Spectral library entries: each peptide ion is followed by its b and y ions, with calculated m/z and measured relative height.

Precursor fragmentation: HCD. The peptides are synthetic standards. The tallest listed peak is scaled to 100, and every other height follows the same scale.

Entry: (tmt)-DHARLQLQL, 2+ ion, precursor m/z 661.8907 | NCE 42
132.102	11	y1+
260.160	13	y2+
345.197	100	b1+
355.201	39	b4++
411.743	50	b5++
475.772	65	b6++
482.256	50	b2+
532.314	18	b7++
553.293	32	b3+
596.343	13	b8++
614.387	6	y5+
770.488	8	y6+
822.478	6	b5+
841.525	13	y7+
978.584	97	y8+

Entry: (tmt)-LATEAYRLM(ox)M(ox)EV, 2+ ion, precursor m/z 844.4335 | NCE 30
343.254	100	b1+
394.164	13	y3+
414.291	62	b2+
515.339	24	b3+
517.795	32	b7++
541.200	7	y4+
574.337	8	b8++
644.382	51	b4+
647.855	17	b9++
715.419	42	b5+
785.894	35	b11++
878.482	17	b6+
1034.583	6	b7+
1044.485	13	y8+
1173.528	6	y9+
1274.576	7	y10+
1345.613	20	y11+

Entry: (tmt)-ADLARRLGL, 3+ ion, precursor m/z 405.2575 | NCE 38
132.102	9	y1+
189.123	7	y2+
301.207	13	b1+
302.207	2	y3+
343.227	68	y6++
378.732	5	b5++
399.769	37	y7++
416.234	100	b2+
457.283	3	y8++
458.309	5	y4+
529.318	19	b3+
600.355	3	b4+

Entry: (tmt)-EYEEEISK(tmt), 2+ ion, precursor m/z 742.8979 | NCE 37
359.213	100	b1+
376.276	47	y1+
463.308	76	y2+
522.276	29	b2+
576.392	36	y3+
651.319	37	b3+
705.434	24	y4+
780.361	31	b4+
834.477	20	y5+
909.404	59	b5+
963.520	14	y6+
1022.488	24	b6+
1109.520	10	b7+
1126.583	23	y7+

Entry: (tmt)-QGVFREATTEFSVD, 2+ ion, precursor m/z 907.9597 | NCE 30
233.113	8	y2+
320.145	2	y3+
358.229	13	b1+
415.250	6	b2+
467.214	3	y4+
509.288	3	b7++
514.319	6	b3+
559.811	4	b8++
610.335	5	b9++
661.387	6	b4+
674.857	52	b10++
748.391	46	b11++
791.907	100	b12++
817.488	2	b5+
841.441	42	b13++
1118.616	2	b8+
1219.663	2	b9+
1301.601	3	y11+
1348.706	7	b10+
1457.691	7	y13+
1495.774	3	b11+
1582.806	2	b12+

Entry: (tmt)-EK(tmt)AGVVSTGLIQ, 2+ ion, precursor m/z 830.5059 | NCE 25
147.076	8	y1+
260.160	12	y2+
359.213	1	b1+
430.266	2	y4+
521.837	5	b6++
531.314	1	y5+
565.353	3	b7++
615.877	6	b8++
618.346	2	y6+
644.387	19	b9++
700.929	83	b10++
757.471	100	b11++
787.508	1	b3+
943.598	3	b5+
1042.666	5	b6+
1129.698	2	b7+
1230.746	1	b8+
1287.767	2	b9+
1400.851	5	b10+
1513.935	2	b11+

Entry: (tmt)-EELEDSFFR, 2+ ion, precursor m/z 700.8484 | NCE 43
175.119	74	y1+
322.187	12	y2+
359.213	100	b1+
469.256	6	y3+
488.255	51	b2+
556.288	80	y4+
601.339	26	b3+
671.315	13	y5+
730.382	18	b4+
800.357	3	y6+
845.409	49	b5+
913.441	7	y7+
932.441	18	b6+
1042.484	6	y8+
1079.509	1	b7+

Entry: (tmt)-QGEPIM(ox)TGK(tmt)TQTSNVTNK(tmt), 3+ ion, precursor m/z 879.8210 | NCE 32
358.229	50	b1+
376.276	25	y1+
544.293	100	b3+
591.366	50	y3+
818.475	25	y11++
992.557	25	y7+

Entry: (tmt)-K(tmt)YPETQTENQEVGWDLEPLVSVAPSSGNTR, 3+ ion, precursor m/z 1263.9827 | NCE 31
534.263	6	y5+
539.321	3	b5++
587.428	9	b1+
603.350	6	b6++
642.849	9	y13++
653.874	3	b7++
718.348	74	y7+
750.491	14	b2+
775.417	9	b9++
789.385	51	y8+
839.446	26	b10++
888.453	11	y9+
903.967	74	b11++
953.502	60	b12++
975.485	60	y10+
982.012	40	b13++
1074.554	23	y11+
1075.052	9	b14++
1132.565	54	b15++
1187.638	6	y12+
1189.107	23	b16++
1205.693	9	b6+
1253.629	77	b17++
1284.691	100	y13+
1302.155	6	b18++
1358.697	9	b19++
1408.231	6	b20++
1413.733	11	y14+
1435.783	6	b8+
1526.817	9	y15+
1536.800	6	b23++
1641.844	11	y16+
1884.945	3	y18+

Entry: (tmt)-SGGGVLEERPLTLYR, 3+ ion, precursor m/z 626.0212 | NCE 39
175.119	100	y1+
317.202	12	b1+
338.182	9	y2+
374.224	3	b2+
381.729	8	y6++
431.245	5	b3+
451.266	17	y3+
459.780	31	y7++
488.267	42	b4+
524.301	80	y8++
552.314	13	y4+
557.806	34	b9++
587.335	78	b5+
588.822	4	y9++
606.333	12	b10++
645.364	5	y10++
662.875	4	b11++
665.398	10	y5+
700.419	38	b6+
713.399	26	b12++
723.409	3	y12++
751.920	4	y13++
762.451	79	y6+
769.941	22	b13++
780.431	12	y14++
829.462	35	b7+
851.472	21	b14++
958.504	10	b8+